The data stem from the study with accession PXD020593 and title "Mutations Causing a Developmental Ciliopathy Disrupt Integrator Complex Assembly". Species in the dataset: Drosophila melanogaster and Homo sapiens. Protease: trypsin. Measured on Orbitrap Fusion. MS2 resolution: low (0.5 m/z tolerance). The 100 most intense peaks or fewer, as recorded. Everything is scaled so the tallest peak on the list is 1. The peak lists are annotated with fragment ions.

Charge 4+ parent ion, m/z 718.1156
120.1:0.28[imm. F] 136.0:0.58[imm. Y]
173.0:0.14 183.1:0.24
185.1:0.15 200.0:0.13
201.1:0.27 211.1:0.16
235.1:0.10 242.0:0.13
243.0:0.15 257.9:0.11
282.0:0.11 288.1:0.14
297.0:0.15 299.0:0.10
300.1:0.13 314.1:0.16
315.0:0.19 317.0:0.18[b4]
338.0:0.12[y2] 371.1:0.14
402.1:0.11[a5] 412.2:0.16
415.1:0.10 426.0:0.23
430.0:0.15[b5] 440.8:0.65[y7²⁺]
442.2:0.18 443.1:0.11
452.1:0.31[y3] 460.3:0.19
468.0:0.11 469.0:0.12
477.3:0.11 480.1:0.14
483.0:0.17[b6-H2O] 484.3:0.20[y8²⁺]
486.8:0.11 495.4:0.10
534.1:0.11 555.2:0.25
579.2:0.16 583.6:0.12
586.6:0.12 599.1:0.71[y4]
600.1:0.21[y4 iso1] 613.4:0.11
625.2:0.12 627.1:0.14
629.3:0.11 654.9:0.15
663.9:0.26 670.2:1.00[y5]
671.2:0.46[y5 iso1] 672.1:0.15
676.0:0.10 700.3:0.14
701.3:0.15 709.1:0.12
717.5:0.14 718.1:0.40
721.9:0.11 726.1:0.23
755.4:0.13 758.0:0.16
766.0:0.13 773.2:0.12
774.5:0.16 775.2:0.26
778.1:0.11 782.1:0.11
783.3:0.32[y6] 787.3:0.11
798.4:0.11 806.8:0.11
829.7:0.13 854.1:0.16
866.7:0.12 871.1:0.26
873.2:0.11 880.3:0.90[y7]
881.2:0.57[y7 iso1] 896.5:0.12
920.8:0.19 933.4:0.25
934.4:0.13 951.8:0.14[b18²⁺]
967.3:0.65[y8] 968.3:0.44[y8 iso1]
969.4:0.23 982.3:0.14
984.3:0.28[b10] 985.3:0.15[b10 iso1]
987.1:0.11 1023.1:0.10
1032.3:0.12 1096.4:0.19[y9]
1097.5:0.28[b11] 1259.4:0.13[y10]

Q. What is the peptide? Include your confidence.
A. GGSDLAQELILSLQNAYESPLAFNYR
Assignment confidence: high, 99%

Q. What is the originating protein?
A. Ribosomal RNA-processing protein 42 (Rrp42, Q29QQ9, Drosophila melanogaster), residues 97 to 122.

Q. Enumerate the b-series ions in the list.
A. b4, b5, b10, b11 and b18.